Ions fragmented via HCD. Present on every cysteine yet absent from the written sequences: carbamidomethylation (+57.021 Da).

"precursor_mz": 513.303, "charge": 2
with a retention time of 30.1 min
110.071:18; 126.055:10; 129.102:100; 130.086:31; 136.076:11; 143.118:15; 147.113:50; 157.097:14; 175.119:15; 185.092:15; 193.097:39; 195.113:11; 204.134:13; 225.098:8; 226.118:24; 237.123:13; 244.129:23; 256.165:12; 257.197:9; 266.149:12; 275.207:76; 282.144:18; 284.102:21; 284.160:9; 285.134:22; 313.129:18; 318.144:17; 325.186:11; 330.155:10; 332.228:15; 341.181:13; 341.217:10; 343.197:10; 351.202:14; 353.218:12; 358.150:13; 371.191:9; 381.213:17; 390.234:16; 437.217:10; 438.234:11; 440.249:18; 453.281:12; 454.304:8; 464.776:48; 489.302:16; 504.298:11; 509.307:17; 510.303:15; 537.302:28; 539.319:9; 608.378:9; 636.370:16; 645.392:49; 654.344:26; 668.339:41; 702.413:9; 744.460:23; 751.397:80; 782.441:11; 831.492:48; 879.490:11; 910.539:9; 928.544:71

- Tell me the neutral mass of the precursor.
  Evaluating 2 × (m/z − 1.00728) gives 1024.591 Da.

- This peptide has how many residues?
  10 residues.

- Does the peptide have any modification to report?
  No reportable modification.

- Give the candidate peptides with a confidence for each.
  {"PPSVGVVDKK": "99%"}

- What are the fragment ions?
  129.102: y1-H2O, 130.086: y1-NH3, 147.113: y1, 157.097: int. VG, 185.092: int. PS, 195.113: b2, 244.129: int. DK, 256.165: int. VGV, 257.197: y2-H2O, 266.149: int. PSV-H2O, 275.207: y2, 282.144: b3, 284.160: int. PSV, 341.181: int. PSVG, 343.197: int. VDK, 353.218: a4, 371.191: int. GVVD, 381.213: b4, 390.234: y3, 438.234: b5, 440.249: b9++, 464.776: y9++, 489.302: y4, 504.298: precursor-H2O++, 509.307: a6, 537.302: b6, 539.319: int. PSVGVV, 608.378: a7, 636.370: b7, 645.392: y6, 744.460: y7, 751.397: b8, 831.492: y8, 879.490: b9, 910.539: y9-H2O, 928.544: y9

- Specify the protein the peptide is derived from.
  SERPINE1 mRNA-binding protein 1 (SERBP1, Q8NC51), residues 83 to 92.

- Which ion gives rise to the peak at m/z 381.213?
  The ion at m/z 381.213 is b4, corresponding to the first 4 residues (PPSV), charge 1+.

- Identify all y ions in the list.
  y1, y2, y3, y4, y6, y7, y8 and y9.